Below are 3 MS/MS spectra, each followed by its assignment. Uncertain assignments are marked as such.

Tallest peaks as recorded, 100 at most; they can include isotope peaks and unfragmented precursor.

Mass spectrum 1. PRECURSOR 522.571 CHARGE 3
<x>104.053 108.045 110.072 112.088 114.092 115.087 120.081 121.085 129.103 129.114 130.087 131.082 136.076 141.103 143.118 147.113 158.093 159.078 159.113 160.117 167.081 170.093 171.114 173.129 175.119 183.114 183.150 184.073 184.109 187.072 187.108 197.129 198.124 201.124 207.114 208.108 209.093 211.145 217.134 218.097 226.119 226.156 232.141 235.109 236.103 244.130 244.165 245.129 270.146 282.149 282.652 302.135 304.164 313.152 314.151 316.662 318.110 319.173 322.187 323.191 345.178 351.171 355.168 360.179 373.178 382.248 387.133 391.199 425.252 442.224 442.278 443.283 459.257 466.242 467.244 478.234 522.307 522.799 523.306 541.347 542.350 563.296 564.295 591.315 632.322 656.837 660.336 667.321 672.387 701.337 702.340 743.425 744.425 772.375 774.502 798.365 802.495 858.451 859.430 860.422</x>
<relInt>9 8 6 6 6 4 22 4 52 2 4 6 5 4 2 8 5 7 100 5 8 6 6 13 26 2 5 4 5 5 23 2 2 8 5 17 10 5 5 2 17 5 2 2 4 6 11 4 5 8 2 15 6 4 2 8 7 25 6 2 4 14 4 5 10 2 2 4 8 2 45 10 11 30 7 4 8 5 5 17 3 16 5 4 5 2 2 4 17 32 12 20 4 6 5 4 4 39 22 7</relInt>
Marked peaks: imm. R-NH3 at 112.088 | imm. F at 120.081 | imm. F isotope at 121.085 | imm. R at 129.114 | y1-NH3 at 158.093 | y1 at 175.119 | b2-H2O at 226.119 | b2 at 244.130 | y5++ at 282.149 | y5++ isotope at 282.652 | y6-H3PO4++ at 316.662 | y3 at 319.173 | y7-H3PO4++ at 360.179 | b3 at 391.199 | y4 at 466.242 | y4 isotope at 467.244 | b4 at 478.234 | y5 at 563.296 | y5 isotope at 564.295 | b5 at 591.315 | y6-H3PO4 at 632.322 | b6-H2O at 660.336
Assignment: DKFSLSASS[Phospho]PFGSR
Confidence: fairly confident
Elemental formula: C65H101N18O25P; Residues the ladder does not order: D1-K2, S6-S9, G12-S13

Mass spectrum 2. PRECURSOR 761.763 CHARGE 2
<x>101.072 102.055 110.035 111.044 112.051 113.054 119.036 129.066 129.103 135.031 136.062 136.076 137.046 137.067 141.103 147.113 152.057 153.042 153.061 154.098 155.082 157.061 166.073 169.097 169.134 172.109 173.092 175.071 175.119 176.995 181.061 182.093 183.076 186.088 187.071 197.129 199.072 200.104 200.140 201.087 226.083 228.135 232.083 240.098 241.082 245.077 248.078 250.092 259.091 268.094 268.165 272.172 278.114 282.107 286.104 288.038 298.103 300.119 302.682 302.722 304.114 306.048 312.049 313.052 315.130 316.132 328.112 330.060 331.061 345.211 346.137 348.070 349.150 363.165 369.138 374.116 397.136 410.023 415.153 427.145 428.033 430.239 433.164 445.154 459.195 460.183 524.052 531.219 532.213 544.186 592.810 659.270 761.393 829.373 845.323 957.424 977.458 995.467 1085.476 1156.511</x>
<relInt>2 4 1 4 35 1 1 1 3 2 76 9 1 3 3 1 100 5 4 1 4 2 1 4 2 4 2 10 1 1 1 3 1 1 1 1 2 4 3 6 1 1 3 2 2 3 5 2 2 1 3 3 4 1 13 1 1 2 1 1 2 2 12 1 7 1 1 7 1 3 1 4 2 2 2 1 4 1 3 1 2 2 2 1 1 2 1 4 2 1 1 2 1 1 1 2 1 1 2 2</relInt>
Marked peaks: a1 at 101.072 | imm. E at 102.055 | imm. Y at 136.076 | a2 at 172.109 | y2-H3PO4 at 175.071 | b2-H2O at 182.093 | b2-NH3 at 183.076 | b2 at 200.104 | y3-H3PO4 at 304.114 | b3-NH3 at 346.137 | b3 at 363.165 | y4-H3PO4 at 433.164 | b4-H2O at 459.195 | b4-NH3 at 460.183 | b5-NH3 at 531.219 | b6-H2O at 659.270
Assignment: QAYNAEADEEESS[Phospho]
Confidence: leaning
Other contenders: QAYNAEADEEES[Phospho]S - doubtful
Too few site-determining ions to place the modification firmly.

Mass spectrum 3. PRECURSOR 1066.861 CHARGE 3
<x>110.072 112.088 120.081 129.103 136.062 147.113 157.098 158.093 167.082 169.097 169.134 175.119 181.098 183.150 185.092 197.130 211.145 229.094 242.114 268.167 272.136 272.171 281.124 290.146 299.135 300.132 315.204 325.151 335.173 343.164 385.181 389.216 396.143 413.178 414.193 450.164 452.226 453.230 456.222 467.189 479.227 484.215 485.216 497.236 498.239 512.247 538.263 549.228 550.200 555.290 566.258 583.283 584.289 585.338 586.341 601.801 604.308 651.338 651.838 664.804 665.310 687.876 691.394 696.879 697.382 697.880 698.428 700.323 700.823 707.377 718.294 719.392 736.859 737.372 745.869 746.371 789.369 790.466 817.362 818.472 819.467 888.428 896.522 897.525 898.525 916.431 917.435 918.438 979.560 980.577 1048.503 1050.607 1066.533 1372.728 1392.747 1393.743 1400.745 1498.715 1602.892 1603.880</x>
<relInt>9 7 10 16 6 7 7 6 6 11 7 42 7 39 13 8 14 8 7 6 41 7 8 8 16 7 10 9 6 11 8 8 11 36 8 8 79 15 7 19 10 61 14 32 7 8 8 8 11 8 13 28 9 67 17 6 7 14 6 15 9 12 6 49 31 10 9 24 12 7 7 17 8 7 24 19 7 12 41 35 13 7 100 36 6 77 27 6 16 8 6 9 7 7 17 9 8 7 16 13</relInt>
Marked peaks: imm. R-NH3 at 112.088 | internal-PS-CO at 157.098 | y1-NH3 at 158.093 | internal-PS-H2O at 167.082 | internal-PA at 169.097 | internal-VP-CO at 169.134 | y1 at 175.119 | internal-PI-CO at 183.150 | internal-PS at 185.092 | internal-VP at 197.130 | internal-PI at 211.145 | internal-NN at 229.094 | internal-PSG at 242.114 | internal-PAV at 268.167 | b2 at 272.136 | internal-PSN-H2O at 281.124 | y2 at 290.146 | internal-PSN at 299.135 | internal-NNA at 300.132 | internal-PSGT at 343.164 | y3 at 389.216 | internal-PSNN at 413.178 | b4-H3PO4 at 452.226 | b4-H3PO4 isotope at 453.230 | internal-PSNNA at 484.215 | internal-PSNNA isotope at 485.216 | b4 at 550.200 | internal-PSNNAV at 583.283 | internal-PSNNAV isotope at 584.289 | y5 at 585.338 | y5 isotope at 586.341 | b13-H3PO4++ at 651.338 | b13-H3PO4++ isotope at 651.838 | b12++ at 664.804 | b12++ isotope at 665.310 | y14-H3PO4++ at 696.879 | y14-H3PO4++ isotope at 697.382 | y14-H3PO4++ 2nd isotope at 697.880 | y6 at 698.428 | b13++ at 700.323 | b13++ isotope at 700.823 | b6 at 718.294 | b7-H3PO4 at 719.392 | y14-H2O++ at 736.859 | y14++ at 745.869 | y14++ isotope at 746.371 | b15-H2O++ at 789.369 | b7 at 817.362 | y8 at 896.522 | y8 isotope at 897.525 | y8 2nd isotope at 898.525 | b8 at 916.431 | b8 isotope at 917.435 | b8 2nd isotope at 918.438 | y9-H3PO4 at 979.560 | y10-H3PO4 at 1050.607 | y14-H3PO4 at 1392.747 | y14-H3PO4 isotope at 1393.743 | b14-H3PO4 at 1400.745 | b14 at 1498.715 | y16-H3PO4 at 1602.892
Assignment: RDPT[Phospho]PAVVPSNNAVPIPSGTAT[Phospho]PTLPVVDR
Confidence: confident
Elemental formula: C133H222N38O49P2; Residues the ladder does not order: R1-D2, P3-T4, P5-A6, P9-N12, P15-I16, P17-T22, P23-T24, P26-V27

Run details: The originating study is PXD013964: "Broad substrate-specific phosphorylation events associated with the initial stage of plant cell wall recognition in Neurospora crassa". The sample was sourced from Neurospora crassa. Peptides were generated by digestion with trypsin. Spectra were acquired on Q Exactive.